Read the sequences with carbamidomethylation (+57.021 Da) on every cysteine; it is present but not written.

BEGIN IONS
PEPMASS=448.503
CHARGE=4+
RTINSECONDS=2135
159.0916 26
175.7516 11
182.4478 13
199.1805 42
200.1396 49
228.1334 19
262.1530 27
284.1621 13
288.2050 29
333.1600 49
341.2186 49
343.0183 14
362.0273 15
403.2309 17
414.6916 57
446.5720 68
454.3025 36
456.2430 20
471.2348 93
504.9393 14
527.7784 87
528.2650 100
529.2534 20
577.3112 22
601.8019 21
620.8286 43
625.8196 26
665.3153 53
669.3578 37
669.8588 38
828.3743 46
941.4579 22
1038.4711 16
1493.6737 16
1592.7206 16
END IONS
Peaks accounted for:
- y2 +SR, 262.1530
- y5 +HHE, 665.3153
- y5^2, 333.1600
- y6 +Y, 828.3743
- y6^2, 414.6916
- y7 +L, 941.4579
- y7^2, 471.2348
- y8^2 +L, 527.7784
- y9^2 +V, 577.3112
- y10^2 +S, 620.8286
- y11^2 +P, 669.3578
- y11^3, 446.5720
- b2 +NL, 228.1334
- b3 +L, 341.2186
- b4 +I, 454.3025
- a2, 200.1396
- int PSV, 284.1621
- y11^2 iso1, 669.8588
Peptide candidates:
#1 NLLIPSVLLYHHESR	high
Calculated monoisotopic mass: 1789.9839 Da
Explained intensity: 66%
Cleavages seen: 10 of 14
From protein: Putative glycosyltransferase EpsE (epsE2, A0A0D8FY87)
Species: Ferrimicrobium acidiphilum

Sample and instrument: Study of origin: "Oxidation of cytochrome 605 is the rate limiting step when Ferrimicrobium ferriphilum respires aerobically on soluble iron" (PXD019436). Organism(s): Ferrimicrobium acidiphilum DSM 19497. Sample details: strain: DSM 19497; material: cells. The digesting enzyme was trypsin. Fragmentation was carried out by HCD, with Orbitrap Fusion as the instrument.